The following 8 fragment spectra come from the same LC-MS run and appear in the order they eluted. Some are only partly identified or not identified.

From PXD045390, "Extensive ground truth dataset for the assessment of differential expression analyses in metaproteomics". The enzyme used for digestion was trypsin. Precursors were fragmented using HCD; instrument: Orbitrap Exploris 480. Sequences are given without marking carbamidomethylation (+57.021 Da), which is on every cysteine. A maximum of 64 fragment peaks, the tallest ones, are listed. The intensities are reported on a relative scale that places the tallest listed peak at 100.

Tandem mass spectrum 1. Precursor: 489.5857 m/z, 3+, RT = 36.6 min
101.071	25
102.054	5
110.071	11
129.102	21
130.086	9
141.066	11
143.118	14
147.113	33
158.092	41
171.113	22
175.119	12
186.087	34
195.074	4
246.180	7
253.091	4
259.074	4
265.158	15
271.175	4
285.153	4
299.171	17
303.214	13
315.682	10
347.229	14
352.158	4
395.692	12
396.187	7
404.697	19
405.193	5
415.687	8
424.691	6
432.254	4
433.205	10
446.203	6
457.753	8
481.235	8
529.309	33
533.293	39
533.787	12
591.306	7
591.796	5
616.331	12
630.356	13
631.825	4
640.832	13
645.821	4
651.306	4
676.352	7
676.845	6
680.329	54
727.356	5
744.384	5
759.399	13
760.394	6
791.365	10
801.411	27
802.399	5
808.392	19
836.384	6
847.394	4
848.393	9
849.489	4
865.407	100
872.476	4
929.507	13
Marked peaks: 175.12 (y1), 303.21 (y2), 432.25 (y3), 529.31 (y4), 265.16 (y4++), 630.36 (y5), 315.68 (y5++), 759.40 (y6), 872.48 (y7), 929.51 (y8), 533.79 (y9++), 640.83 (y11++), 676.35 (y12++), 186.09 (b2), 285.15 (b3), 836.38 (b8), 631.83 (y11-H2O++), 158.09 (a2), 808.39 (a8), 352.16 (int VDH), 102.05 (imm. E), 110.07 (imm. H)
Sequence: NAVDHGIETPEKR with an M+1 precursor (99%)

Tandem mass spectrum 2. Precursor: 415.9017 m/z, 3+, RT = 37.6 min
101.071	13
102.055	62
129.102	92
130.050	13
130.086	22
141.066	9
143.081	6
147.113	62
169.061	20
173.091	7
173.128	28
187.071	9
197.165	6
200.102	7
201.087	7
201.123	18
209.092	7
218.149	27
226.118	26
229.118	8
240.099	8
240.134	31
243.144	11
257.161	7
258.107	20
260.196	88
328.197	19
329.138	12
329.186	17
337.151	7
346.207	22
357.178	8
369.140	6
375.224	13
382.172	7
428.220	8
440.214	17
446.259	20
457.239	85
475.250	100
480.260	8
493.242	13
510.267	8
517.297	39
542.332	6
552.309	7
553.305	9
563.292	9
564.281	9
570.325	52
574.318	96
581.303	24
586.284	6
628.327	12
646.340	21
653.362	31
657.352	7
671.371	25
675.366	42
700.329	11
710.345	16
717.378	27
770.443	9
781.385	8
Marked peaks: 147.11 (y1), 218.15 (y2), 346.21 (y3), 475.25 (y4), 574.32 (y5), 675.37 (y6), 257.16 (b2), 328.20 (b3), 457.24 (b4), 570.33 (b5), 671.37 (b6), 770.44 (b7), 129.10 (y1-H2O), 130.09 (y1-NH3), 201.12 (y2-NH3), 657.35 (y6-H2O), 240.13 (b2-NH3), 440.21 (b4-NH3), 552.31 (b5-H2O), 653.36 (b6-H2O), 542.33 (a5), 173.09 (int AE-CO), 200.10 (int QA), 201.09 (int AE), 229.12 (int VE), 240.10 (int EQ-H2O), 258.11 (int EQ), 357.18 (int VEQ), 101.07 (imm. Q), 102.06 (imm. E)
Sequence: KQAELTVEQAK with an M+1 precursor (99%)

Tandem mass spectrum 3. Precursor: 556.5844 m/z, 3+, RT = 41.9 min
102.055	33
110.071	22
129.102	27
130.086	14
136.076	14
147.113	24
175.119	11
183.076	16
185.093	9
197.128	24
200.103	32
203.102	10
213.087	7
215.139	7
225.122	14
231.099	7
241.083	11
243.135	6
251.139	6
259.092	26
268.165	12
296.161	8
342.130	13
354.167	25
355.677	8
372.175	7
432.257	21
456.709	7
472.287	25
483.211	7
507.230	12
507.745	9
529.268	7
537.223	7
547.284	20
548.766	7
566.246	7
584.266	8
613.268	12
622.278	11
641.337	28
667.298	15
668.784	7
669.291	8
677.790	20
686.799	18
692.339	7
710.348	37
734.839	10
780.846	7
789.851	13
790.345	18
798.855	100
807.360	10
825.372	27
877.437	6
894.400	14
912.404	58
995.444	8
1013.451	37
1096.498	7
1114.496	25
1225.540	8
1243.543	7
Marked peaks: -
Sequence: unidentified

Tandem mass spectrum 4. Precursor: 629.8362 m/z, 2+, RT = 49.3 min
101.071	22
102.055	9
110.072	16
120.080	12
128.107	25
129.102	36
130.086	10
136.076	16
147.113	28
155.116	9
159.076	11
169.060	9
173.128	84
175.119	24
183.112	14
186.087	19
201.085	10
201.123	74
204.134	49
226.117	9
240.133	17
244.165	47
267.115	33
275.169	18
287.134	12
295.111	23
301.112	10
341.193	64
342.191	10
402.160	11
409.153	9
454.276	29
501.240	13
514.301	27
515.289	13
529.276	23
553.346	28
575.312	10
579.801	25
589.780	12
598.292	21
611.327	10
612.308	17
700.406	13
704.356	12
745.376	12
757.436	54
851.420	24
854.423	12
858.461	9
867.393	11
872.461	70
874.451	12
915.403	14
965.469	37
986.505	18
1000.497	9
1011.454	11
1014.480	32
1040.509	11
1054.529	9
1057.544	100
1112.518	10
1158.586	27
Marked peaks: 147.11 (y1), 204.13 (y2), 341.19 (y3), 454.28 (y4), 553.35 (y5), 700.41 (y6), 757.44 (y7), 872.46 (y8), 1057.54 (y10), 529.28 (y10++), 1158.59 (y11), 579.80 (y11++), 201.12 (b2), 1054.53 (b10), 129.10 (y1-H2O), 130.09 (y1-NH3), 1040.51 (y10-NH3), 183.11 (b2-H2O), 240.13 (b3-H2O), 173.13 (a2), 159.08 (int TG), 186.09 (int GQ), 287.13 (int TGQ), 301.11 (int GQD), 402.16 (int TGQD), 101.07 (imm. Q), 110.07 (imm. H), 120.08 (imm. F)
Sequence: VTGQDGFVLHGK with an M+1 precursor (99%)

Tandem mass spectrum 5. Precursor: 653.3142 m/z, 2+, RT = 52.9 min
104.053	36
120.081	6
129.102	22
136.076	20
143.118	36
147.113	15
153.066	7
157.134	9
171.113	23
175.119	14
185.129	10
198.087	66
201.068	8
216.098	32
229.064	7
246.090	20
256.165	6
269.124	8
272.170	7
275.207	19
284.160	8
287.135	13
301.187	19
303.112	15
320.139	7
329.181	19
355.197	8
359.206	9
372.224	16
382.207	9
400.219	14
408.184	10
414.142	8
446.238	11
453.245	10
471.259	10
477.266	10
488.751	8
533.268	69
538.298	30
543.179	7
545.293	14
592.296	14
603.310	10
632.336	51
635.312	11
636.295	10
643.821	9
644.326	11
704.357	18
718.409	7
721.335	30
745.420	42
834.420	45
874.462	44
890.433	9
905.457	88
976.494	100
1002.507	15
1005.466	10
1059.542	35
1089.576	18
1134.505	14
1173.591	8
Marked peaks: 175.12 (y1), 272.17 (y2), 359.21 (y3), 446.24 (y4), 533.27 (y5), 632.34 (y6), 745.42 (y7), 874.46 (y8), 1059.54 (y10), 1173.59 (y11), 246.09 (b2), 303.11 (b3), 229.06 (b2-NH3), 414.14 (b4-NH3), 104.05 (imm. M)
Sequence: MNGQELVSSSPR with an M+1 precursor (99%)

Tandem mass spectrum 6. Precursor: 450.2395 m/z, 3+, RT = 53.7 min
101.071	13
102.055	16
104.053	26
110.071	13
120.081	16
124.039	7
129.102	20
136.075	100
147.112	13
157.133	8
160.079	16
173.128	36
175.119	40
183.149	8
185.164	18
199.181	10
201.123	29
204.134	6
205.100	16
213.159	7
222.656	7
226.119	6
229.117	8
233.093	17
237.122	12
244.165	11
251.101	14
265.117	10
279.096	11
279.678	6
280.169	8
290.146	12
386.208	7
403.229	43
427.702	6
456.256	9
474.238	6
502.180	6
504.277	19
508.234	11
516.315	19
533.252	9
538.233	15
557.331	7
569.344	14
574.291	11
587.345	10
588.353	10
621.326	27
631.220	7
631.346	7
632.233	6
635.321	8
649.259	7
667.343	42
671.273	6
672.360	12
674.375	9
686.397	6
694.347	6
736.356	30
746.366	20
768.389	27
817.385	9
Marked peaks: -
Sequence: unassigned

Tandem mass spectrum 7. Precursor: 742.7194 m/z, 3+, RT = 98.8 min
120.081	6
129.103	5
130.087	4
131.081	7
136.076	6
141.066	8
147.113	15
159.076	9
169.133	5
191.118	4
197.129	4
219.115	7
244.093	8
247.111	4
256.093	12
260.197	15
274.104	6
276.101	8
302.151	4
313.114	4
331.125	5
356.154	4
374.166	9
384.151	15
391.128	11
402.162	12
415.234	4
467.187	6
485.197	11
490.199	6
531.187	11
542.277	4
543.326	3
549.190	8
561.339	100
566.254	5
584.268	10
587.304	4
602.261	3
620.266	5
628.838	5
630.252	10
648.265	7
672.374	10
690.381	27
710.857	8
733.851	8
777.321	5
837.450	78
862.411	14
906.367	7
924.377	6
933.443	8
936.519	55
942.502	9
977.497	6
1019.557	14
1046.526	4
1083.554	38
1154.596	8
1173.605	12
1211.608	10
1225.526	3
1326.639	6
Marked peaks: 147.11 (y1), 977.50 (y10), 1173.61 (y12), 587.30 (y12++), 219.12 (b2), 129.10 (y1-H2O), 130.09 (y1-NH3), 191.12 (a2), 120.08 (imm. F), 136.08 (imm. Y)
Sequence: AFYGAAVSSVVPVSSNATAEAVK with an M+1 precursor (20%); else FADNKLDFDTVIGGANSLSLK with an M+1 precursor (10%); else something else (70%)
Different peptides fit this precursor.

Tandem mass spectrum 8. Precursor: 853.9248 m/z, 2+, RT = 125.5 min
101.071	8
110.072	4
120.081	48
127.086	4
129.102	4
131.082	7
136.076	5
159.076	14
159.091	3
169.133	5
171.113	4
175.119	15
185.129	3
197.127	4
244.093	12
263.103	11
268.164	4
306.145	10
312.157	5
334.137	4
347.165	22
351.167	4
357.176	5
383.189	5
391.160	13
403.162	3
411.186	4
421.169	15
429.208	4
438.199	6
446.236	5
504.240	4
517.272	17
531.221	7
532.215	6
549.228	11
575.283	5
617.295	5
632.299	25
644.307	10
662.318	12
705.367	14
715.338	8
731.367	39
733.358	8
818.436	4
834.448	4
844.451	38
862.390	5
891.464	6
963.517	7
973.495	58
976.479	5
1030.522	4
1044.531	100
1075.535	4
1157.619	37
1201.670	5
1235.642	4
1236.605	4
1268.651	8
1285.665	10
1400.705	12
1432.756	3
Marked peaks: 175.12 (y1), 347.17 (y3), 446.24 (y4), 517.27 (y5), 632.30 (y6), 731.37 (y7), 844.45 (y8), 973.50 (y9), 1044.53 (y10), 1157.62 (y11), 1285.67 (y12), 1400.71 (y13), 159.08 (b2), 306.15 (b3), 421.17 (b4), 549.23 (b5), 662.32 (b6), 733.36 (b7), 862.39 (b8), 429.21 (y4-NH3), 1268.65 (y12-NH3), 403.16 (b4-H2O), 531.22 (b5-H2O), 644.31 (b6-H2O), 715.34 (b7-H2O), 131.08 (a2), 171.11 (int AV), 185.13 (int LA), 244.09 (int DQ), 263.10 (int FD), 334.14 (int AFD), 357.18 (int DQL), 391.16 (int FDQ), 101.07 (imm. Q), 120.08 (imm. F)
Sequence: SAFDQLAEIVDAVGDR with an M+1 precursor (99%)